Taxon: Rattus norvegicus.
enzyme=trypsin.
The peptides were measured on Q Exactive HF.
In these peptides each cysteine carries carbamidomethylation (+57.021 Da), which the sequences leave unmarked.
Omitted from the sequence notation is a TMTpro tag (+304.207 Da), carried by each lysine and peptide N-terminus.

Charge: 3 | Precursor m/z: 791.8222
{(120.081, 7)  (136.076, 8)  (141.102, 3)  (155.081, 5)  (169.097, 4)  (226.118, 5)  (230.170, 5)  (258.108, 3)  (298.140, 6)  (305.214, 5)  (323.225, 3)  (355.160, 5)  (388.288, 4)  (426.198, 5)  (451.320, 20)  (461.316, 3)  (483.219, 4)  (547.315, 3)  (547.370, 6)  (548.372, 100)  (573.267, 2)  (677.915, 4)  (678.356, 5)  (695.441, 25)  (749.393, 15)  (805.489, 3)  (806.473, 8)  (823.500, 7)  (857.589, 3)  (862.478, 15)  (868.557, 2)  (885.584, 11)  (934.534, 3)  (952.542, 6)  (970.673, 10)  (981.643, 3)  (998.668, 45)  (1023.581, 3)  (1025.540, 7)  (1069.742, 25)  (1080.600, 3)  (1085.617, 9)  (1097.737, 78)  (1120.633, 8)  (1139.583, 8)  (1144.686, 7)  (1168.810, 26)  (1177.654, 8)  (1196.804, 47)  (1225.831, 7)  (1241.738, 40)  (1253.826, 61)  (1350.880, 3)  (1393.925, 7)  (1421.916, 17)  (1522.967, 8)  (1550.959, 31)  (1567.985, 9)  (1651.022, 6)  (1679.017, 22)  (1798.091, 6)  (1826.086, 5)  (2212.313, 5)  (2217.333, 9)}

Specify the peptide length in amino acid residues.
Residues: 16.

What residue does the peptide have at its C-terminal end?
It is lysine (K).

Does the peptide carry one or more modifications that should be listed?
Negative.

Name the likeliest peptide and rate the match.
RPTILLVVGPAEQFPK, firm

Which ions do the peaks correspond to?
451.320: y1+, 548.372: y2+, 695.441: y3+, 823.500: y4+, 952.542: y5+, 1023.581: y6+, 1120.633: y7+, 1177.654: y8+, 461.316: b1+, 885.584: b5+, 998.668: b6+, 1097.737: b7+, 1196.804: b8+, 1253.826: b9+, 1350.880: b10+, 1421.916: b11+, 1550.959: b12+, 1679.017: b13+, 1826.086: b14+, 805.489: y4-H2O+, 806.473: y4-NH3+, 934.534: y5-H2O+, 1798.091: y14-H2O+, 868.557: b5-NH3+, 981.643: b6-NH3+, 857.589: a5+, 970.673: a6+, 1069.742: a7+, 1168.810: a8+, 1225.831: a9+, 1393.925: a11+, 1522.967: a12+, 1651.022: a13+, 141.102: internal PA-CO, 155.081: internal GP, 169.097: internal PA, 226.118: internal GPA, 258.108: internal EQ, 298.140: internal PAE, 355.160: internal GPAE, 426.198: internal PAEQ, 573.267: internal PAEQF, 120.081: imm. F, 305.214: whole tag